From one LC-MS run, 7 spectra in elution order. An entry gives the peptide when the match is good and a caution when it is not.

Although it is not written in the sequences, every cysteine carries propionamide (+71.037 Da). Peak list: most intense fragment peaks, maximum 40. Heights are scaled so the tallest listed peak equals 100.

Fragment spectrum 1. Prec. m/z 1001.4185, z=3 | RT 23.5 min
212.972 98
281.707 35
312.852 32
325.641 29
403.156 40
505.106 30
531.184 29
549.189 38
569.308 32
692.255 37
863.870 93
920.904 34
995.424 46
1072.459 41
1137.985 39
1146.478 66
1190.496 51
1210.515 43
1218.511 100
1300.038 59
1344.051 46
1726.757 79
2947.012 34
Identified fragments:
m/z 1726.757: y19
m/z 863.870: y19++
m/z 920.904: y20++
m/z 1146.478: y25++
m/z 1218.511: y27++
m/z 1300.038: y28++
m/z 403.156: b5
m/z 1137.985: y25-NH3++
m/z 549.189: b6-NH3
m/z 692.255: b8-H2O
Top hit: SGGNSYGSGGSSYNPGSHGGYGGSGGSSSYQGK as its M+1 isotope
P(correct): 60%
Next best: something else [40%]

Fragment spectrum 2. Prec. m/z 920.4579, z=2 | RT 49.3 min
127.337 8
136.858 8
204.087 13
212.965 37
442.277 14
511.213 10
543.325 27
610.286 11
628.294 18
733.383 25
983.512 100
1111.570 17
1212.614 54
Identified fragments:
m/z 442.277: y4
m/z 543.325: y5
m/z 983.512: y9
m/z 1111.570: y10
m/z 1212.614: y11
m/z 733.383: y14++
m/z 628.294: b7
m/z 511.213: b6-H2O
m/z 610.286: b7-H2O
Top hit: TDTGPGVTQPEVDTPLGR
P(correct): 90%
Molecular formula: C77H126N22O30; Error: +0.1 ppm; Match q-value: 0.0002; Stretches of unproven order: T1-G4, P5-V7, P10-D13, P15-R18

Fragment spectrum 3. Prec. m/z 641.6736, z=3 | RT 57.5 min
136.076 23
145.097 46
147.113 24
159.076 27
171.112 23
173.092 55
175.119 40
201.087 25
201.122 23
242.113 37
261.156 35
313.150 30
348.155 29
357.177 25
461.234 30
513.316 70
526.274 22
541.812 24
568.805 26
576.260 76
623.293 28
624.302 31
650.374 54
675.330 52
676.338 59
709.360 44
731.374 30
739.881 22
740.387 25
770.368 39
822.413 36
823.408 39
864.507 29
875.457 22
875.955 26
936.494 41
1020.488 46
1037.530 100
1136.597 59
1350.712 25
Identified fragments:
m/z 175.119: y1
m/z 709.360: y5
m/z 936.494: y7
m/z 1037.530: y8
m/z 1136.597: y9
m/z 568.805: y9++
m/z 1350.712: y11
m/z 739.881: y12++
m/z 875.457: y15++
m/z 173.092: b2
m/z 731.374: y12-NH3++
m/z 242.113: b3-H2O
m/z 313.150: b4-H2O
m/z 145.097: a2
m/z 159.076: internal SA
m/z 201.122: internal VT
m/z 357.177: internal LQD
m/z 136.076: immonium Y
m/z 740.387: y12++ iso1
m/z 875.955: y15++ iso1
Top hit: ATSALQDVVTNINEYKR as its M+1 isotope
P(correct): 99%
Molecular formula: C82H136N24O29; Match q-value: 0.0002; Stretches of unproven order: A1-T2, S3-L5, D7-V8, N11-I12, N13-K16

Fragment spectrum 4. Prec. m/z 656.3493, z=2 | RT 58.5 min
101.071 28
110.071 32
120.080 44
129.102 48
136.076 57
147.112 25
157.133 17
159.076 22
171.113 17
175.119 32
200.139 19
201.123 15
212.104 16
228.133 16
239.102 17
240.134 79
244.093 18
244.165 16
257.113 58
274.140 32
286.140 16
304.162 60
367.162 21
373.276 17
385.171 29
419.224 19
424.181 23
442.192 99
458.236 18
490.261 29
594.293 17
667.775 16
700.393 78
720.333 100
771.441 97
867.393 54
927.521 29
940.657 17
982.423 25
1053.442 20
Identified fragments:
m/z 147.112: y1
m/z 419.224: y4
m/z 490.261: y5
m/z 700.393: y7
m/z 771.441: y8
m/z 927.521: y10
m/z 257.113: b2
m/z 385.171: b3
m/z 442.192: b4
m/z 129.102: y1-H2O
m/z 239.102: b2-H2O
m/z 367.162: b3-H2O
m/z 424.181: b4-H2O
m/z 594.293: b6-H2O
m/z 228.133: internal GVA
m/z 101.071: immonium Q
Top hit: (fo)-LDQGVAPLAGTNK
P(correct): 75%
Next best: something else [25%]

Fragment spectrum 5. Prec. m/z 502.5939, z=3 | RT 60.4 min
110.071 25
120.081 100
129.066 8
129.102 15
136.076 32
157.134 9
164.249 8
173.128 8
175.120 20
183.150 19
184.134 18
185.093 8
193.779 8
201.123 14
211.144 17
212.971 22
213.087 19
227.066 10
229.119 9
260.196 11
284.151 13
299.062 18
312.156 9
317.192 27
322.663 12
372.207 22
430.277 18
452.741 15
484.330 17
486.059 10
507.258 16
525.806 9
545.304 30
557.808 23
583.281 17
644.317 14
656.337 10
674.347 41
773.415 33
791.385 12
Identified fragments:
m/z 507.258: y5
m/z 644.317: y6
m/z 322.663: y6++
m/z 791.385: y7
m/z 452.741: y8++
m/z 557.808: y10++
m/z 372.207: y10+++
m/z 129.102: y1-H2O
m/z 525.806: y10-CH4SO++
m/z 227.066: b2-NH3
m/z 583.281: b5-H2O
m/z 110.071: immonium H
m/z 120.081: immonium F
Top hit: QDFPIIFHGVM(ox)GK as its M+1 isotope
P(correct): 90%
Molecular formula: C70H105N17O18S; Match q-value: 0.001; Stretches of unproven order: Q1-F3, P4-I5, G9-K13

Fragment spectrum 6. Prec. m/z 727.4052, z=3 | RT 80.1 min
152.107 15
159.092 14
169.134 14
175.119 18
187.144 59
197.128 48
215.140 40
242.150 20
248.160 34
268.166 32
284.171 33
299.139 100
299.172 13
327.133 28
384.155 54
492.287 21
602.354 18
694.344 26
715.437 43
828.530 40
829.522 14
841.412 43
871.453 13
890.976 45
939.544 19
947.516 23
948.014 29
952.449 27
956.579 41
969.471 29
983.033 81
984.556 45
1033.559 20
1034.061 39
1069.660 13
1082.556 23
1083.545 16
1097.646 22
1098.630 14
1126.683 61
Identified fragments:
m/z 248.160: y2
m/z 492.287: y4
m/z 694.344: y6
m/z 841.412: y7
m/z 969.471: y8
m/z 1082.556: y9
m/z 890.976: y15++
m/z 947.516: y16++
m/z 983.033: y17++
m/z 1033.559: y18++
m/z 215.140: b2
m/z 984.556: b9
m/z 1097.646: b10
m/z 952.449: y8-NH3
m/z 197.128: b2-H2O
m/z 268.166: b3-H2O
m/z 187.144: a2
m/z 242.150: internal LQ
m/z 948.014: y16++ iso1
m/z 1034.061: y18++ iso1
Top hit: LTALGRPQFLLQFSDMLTK as its M+1 isotope
P(correct): 99%
Molecular formula: C100H163N25O27S; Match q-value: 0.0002; Stretches of unproven order: G5-F9, S14-D15, M16-L17, T18-K19

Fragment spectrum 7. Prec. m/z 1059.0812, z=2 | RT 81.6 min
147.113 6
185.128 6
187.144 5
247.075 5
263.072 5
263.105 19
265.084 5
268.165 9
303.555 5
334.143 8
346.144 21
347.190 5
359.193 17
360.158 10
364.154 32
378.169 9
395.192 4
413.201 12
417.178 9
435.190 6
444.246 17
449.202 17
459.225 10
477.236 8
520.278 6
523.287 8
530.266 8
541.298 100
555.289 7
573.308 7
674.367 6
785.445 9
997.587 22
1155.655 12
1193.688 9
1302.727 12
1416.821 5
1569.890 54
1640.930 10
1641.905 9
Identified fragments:
m/z 147.113: y1
m/z 359.193: y3
m/z 674.367: y6
m/z 997.587: y9
m/z 1155.655: y11
m/z 1302.727: y12
m/z 1569.890: y15
m/z 785.445: y15++
m/z 1640.930: y16
m/z 263.105: b2
m/z 364.154: b3
m/z 477.236: b4
m/z 346.144: b3-H2O
m/z 459.225: b4-H2O
m/z 530.266: b5-H2O
m/z 185.128: internal IA
m/z 247.075: internal M(diox)T-H2O
m/z 265.084: internal M(diox)T
m/z 268.165: internal PGL
m/z 360.158: internal M(diox)TI-H2O
m/z 378.169: internal M(diox)TI
m/z 449.202: internal M(diox)TIA
Top hit: VM(diox)TIAPGLFGTPLLTTLPDK
P(correct): 85%
Next best: something else [15%]
Molecular formula: C97H161N21O29S; Error: -0.5 ppm; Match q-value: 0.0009; Stretches of unproven order: V1-M2, P6-L8, G10-T11, P12-L14, T15-L17, P18-D19

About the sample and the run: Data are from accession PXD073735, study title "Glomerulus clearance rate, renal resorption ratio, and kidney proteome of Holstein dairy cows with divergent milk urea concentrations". Organism of origin: Bos taurus. Sample conditions: strain: German Holstein; material: kidney cortex and medulla; medium: total mixed ration, 15% crude protein. Cleavage enzyme: trypsin. MS/MS acquired on Q Exactive HF.